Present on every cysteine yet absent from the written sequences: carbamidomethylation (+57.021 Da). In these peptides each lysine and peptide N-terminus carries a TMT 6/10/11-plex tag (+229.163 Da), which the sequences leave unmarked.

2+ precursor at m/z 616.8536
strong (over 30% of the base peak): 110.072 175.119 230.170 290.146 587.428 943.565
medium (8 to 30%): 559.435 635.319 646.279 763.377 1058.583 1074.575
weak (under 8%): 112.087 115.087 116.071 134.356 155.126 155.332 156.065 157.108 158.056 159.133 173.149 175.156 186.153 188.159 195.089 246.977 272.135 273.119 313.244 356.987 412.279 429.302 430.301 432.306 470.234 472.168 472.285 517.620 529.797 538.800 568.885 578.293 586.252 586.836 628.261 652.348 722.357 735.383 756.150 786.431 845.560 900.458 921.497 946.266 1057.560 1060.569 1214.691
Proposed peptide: no confident match

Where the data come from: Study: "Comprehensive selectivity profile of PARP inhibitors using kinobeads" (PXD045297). This sample is of Homo sapiens origin. Sample details: material: lysate mix of HEK293, K-562, HepG2 cells and placenta; method: kinobeads pull-down, TMT labelled. Digestion was done with trypsin.